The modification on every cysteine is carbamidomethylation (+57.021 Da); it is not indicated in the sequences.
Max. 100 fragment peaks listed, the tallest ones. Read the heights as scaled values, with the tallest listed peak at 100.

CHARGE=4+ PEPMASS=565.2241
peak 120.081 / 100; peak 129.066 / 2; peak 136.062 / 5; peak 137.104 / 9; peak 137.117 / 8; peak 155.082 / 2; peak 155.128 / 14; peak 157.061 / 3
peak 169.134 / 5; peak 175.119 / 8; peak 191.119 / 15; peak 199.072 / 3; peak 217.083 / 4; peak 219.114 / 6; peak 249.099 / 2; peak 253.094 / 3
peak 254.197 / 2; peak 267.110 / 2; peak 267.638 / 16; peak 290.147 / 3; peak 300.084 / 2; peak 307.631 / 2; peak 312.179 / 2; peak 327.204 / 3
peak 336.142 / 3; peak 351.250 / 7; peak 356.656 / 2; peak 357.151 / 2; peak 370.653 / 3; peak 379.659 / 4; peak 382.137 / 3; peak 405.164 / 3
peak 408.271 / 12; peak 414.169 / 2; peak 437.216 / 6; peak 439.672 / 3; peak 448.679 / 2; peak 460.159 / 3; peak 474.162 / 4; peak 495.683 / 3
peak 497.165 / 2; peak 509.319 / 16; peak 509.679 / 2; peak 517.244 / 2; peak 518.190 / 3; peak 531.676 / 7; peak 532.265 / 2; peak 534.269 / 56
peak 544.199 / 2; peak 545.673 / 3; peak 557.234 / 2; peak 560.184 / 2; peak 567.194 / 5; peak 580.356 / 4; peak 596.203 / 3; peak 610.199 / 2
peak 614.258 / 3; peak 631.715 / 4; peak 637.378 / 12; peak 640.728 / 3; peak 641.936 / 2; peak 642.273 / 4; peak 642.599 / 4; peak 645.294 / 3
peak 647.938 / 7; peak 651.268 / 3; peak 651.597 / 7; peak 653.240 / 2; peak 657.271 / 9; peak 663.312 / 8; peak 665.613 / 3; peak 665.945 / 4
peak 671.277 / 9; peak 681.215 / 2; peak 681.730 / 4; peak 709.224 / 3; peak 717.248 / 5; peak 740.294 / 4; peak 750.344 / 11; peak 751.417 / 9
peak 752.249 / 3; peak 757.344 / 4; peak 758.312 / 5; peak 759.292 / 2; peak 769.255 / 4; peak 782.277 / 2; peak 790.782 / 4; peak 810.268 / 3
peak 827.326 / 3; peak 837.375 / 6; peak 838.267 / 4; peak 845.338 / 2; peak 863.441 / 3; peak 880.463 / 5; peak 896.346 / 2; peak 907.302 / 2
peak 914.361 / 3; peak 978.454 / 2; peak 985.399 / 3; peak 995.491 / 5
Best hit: FAS[Phospho]DDEHDEHDENGATGPVK[Label:13C(6)15N(2)]
Estimated probability: 99%
Not ruled out: none in contention
Modifications: phosphorylation on S3 and a heavy SILAC label on K20
Formula: C83[13C]6H129N24[15N]2O41P
Calculated mass: 2256.8688 Da
Error: -0.7 ppm
Source protein: Lupus La protein (SSB, P05455)
Location: 364-383
Organism: Homo sapiens
Precursor neutral mass: 2256.867 Da
Peak labels: 155.128: y1, 254.197: y2, 351.250: y3, 408.271: y4, 509.319: y5, 580.356: y6, 637.378: y7, 751.417: y8, 880.463: y9, 995.491: y10, 757.344: y14 2+, 219.114: b2, 560.184: b14 3+, 137.117: y1-H2O, 863.441: y9-NH3, 518.190: b5-H3PO4, 640.728: b11-H3PO4 2+, 790.782: b14-H3PO4 2+, 191.119: a2, 382.137: int(DEH), 497.165: int(DDEH), 120.081: immonium F

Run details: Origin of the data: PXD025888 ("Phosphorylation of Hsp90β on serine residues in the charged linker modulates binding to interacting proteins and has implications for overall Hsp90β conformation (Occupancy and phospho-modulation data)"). The biological material was derived from Homo sapiens. The instrument used was Orbitrap Fusion.